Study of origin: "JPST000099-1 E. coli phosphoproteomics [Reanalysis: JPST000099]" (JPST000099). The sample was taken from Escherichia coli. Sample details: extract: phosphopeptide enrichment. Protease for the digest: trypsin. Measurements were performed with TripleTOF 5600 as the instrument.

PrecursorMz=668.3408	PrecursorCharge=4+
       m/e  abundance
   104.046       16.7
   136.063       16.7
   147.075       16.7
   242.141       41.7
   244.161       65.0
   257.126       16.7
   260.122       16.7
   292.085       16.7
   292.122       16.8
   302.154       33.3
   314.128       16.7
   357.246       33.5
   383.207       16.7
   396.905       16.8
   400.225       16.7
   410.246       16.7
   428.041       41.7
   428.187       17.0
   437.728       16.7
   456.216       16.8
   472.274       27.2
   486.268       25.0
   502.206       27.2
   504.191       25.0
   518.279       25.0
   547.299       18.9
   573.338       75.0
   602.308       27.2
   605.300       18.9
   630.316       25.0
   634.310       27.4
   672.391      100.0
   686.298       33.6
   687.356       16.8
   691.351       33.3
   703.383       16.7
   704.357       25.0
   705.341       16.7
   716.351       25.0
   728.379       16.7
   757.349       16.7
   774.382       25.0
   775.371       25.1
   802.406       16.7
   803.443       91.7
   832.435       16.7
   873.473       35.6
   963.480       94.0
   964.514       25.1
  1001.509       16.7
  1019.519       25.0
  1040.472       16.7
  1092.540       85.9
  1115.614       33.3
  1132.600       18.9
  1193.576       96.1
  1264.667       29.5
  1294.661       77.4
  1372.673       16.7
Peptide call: SALQYAASVAGLMITTEC[Carbamidomethyl]MVTDLPK (fairly high)
Mods: carbamidomethylation on C18
Molecular formula: C115H192N28O38S3
Calculated monoisotopic mass: 2669.3114 Da
Error: +8.5 ppm
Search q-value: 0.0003
From protein: Chaperonin GroEL (groEL, P0A6F7)
Species: Escherichia coli
Stretches of unproven order: S1-Q4, Y5-A6, A7-G11, I14-T15, T16-E17, V20-T21, L23-K25
What each peak is: 302.154 int(GLM), 357.246 y3, 400.225 b4, 472.274 y4, 634.310 b6, 672.391 y6, 687.356 b7-H2O, 704.357 y12++, 774.382 b8-H2O, 775.371 b8-NH3, 803.443 y7, 963.480 y8, 1001.509 b11-H2O, 1019.519 b11, 1132.600 b12, 1193.576 y10